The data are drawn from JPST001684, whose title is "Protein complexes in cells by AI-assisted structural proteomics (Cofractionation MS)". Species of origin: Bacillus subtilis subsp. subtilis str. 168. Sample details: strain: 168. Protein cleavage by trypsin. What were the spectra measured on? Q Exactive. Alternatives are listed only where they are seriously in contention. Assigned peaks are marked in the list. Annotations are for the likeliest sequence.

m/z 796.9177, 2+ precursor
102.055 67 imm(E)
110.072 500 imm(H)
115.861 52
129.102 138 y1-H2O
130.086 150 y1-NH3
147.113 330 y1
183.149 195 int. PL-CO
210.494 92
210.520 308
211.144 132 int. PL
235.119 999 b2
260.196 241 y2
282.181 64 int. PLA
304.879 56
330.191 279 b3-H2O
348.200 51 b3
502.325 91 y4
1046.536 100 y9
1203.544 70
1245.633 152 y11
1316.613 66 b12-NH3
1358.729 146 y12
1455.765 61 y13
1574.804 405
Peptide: HPLAQTADQEELIK
Reliability: 99%
Alternative assignments: none found
Mods: none; Calculated mass: 1591.8206 Da; Precursor error: +0.2 ppm; From protein: Asparagine synthetase [glutamine-hydrolyzing] 1 (asnB, P54420); Position in protein: 11-24; Organism: Bacillus subtilis; Residues the ladder does not order: A4-Q5, T6-E10, E11-L12